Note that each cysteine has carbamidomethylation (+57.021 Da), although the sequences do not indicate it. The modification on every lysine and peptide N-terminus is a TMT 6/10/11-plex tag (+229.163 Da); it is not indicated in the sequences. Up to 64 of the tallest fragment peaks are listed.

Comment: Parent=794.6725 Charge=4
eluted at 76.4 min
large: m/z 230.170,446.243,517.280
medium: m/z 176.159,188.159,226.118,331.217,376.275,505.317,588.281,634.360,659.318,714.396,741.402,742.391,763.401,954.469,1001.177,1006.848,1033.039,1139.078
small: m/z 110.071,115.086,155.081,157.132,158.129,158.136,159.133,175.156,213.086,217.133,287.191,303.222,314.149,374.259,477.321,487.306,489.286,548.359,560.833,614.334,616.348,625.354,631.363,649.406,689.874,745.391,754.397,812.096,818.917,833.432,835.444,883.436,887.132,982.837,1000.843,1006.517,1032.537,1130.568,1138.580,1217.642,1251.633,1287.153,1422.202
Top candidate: TDAPQPDVKEEEEEKEEEK (secure)
Elemental formula: C125[13C]16H227N27[15N]4O50
Error: +0.6 ppm
Explained intensity: 62%
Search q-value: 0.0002
Source protein: Calnexin (CANX, P27824)
Position in protein: 517-535
Species: Homo sapiens
Neutral mass: 3174.661 Da
Stretches of unproven order: P6-D7, V8-K9
Peak assignments:
- tag ion, 230.170
- b2, 446.243
- b3, 517.280
- b7, 954.469
- y1, 376.275
- b5, 742.391
- y12^3, 741.402
- int PQ, 226.118
- y2, 505.317
- b1, 331.217
- a5, 714.396
- y3, 634.360
- y4, 763.401
- y5^2, 560.833
- y14^3, 812.096
- a3, 489.286
- y14^2, 1217.642
- a1, 303.222
- int PD, 213.086
- y6^2, 625.354
- b4, 614.334
- y9^2, 818.917
- y3-H2O, 616.348
- y7^2, 689.874
- y4-H2O, 745.391
- y2-H2O, 487.306
- y16^3, 887.132
- y10^2, 883.436
- y8^2, 754.397

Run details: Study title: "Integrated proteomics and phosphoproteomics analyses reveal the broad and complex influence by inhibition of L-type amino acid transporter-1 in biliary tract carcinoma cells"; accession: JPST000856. The sample was obtained from Homo sapiens. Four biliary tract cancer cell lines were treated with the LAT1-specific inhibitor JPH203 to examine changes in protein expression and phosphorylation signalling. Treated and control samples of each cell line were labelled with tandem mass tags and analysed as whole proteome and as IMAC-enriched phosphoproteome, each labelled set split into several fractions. Sample details: strain: KKU-213; material: biliary tract cancer cells; extract: whole proteome. The enzyme used for digestion was trypsin. Tandem mass spectra were obtained on Q Exactive.